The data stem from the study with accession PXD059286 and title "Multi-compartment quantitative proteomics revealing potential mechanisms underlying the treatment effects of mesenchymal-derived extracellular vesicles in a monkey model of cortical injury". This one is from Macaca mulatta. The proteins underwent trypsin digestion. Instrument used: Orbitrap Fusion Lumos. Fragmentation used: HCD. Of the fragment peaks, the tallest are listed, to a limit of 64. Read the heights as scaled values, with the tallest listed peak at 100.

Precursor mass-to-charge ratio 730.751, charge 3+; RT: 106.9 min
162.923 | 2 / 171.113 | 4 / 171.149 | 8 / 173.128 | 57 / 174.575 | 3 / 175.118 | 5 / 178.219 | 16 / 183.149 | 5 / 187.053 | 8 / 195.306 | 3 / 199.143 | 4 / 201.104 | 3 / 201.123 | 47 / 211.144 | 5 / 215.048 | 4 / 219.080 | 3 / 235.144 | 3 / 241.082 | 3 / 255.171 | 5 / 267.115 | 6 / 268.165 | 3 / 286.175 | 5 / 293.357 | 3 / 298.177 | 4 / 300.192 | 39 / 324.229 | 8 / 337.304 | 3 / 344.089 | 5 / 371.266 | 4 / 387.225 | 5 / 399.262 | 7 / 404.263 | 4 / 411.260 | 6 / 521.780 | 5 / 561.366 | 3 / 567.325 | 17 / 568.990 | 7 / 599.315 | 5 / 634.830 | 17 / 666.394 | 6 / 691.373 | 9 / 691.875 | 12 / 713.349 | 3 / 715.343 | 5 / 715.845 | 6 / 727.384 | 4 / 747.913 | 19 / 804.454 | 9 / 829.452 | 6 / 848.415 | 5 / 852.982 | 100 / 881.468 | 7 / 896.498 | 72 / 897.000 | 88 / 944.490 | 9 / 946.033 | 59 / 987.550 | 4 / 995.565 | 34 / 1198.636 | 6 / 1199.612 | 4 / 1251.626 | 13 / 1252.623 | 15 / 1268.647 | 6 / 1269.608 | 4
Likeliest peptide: SIVVSPILIPENQRQPFPR
ID confidence: almost certain, 99%
Lower-ranked matches: none close
Mods: none
Calculated monoisotopic mass: 2189.2321 Da
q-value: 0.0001
Neutral mass: 2189.231 Da
Identified fragments: 171.149 (internal VV-28), 173.128 (a2), 175.118 (y1), 183.149 (internal PI-28), 199.143 (internal VV), 201.123 (b2), 211.144 (internal PI), 268.165 (internal VVS-18), 286.175 (internal VVS), 298.177 (internal SPI), 300.192 (b3), 324.229 (internal PIL), 371.266 (a4), 399.262 (b4), 411.260 (internal SPIL), 521.780 (y8^2), 634.830 (y10^2), 691.373 (y11^2), 691.875 (y11^2 13C), 747.913 (y12^2), 804.454 (y13^2), 852.982 (y14^2), 896.498 (y15^2), 897.000 (y15^2 13C), 946.033 (y16^2), 995.565 (y17^2), 1251.626 (y10-17), 1252.623 (y10-17 13C), 1268.647 (y10)